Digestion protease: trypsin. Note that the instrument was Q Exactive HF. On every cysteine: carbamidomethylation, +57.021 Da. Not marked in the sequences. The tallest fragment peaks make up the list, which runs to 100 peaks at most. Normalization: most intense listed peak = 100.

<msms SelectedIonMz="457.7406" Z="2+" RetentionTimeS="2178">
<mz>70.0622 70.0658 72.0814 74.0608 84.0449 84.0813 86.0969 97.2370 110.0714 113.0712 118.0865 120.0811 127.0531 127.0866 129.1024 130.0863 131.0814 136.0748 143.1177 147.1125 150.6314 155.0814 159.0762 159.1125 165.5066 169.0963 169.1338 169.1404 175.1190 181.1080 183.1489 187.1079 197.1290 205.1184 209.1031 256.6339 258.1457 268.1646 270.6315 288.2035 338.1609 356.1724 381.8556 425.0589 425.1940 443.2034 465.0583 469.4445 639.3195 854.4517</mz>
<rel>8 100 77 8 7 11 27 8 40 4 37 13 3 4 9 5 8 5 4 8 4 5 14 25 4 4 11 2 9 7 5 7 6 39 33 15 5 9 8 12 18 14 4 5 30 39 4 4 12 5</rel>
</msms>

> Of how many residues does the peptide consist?
Residue count: 9.

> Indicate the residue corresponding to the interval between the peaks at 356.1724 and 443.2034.
The spacing comes out at 87.0310. That corresponds to serine (S), residue mass 87.0320.

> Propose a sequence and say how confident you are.
- HAFSPVASV (very strong, 99%)

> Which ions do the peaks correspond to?
imm. P 70.0658 | imm. V 72.0814 | imm. H 110.0714 | y1+ 118.0865 | imm. F 120.0811 | internal AS-CO 131.0814 | internal AS 159.0762 | internal PV-CO 169.1338 | a2+ 181.1080 | y2-H2O+ 187.1079 | internal PV 197.1290 | y2+ 205.1184 | b2+ 209.1031 | y3-H2O+ 258.1457 | internal PVA 268.1646 | b5++ 270.6315 | b3-H2O+ 338.1609 | b3+ 356.1724 | b4-H2O+ 425.1940 | b4+ 443.2034 | b6+ 639.3195

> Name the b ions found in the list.
b2, b3, b4, b5 and b6.

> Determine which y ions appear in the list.
y1 and y2.

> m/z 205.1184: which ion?
Peak m/z 205.1184 -> y2+: the last 2 residues (SV), charge 1+.

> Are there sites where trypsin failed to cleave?
It has none.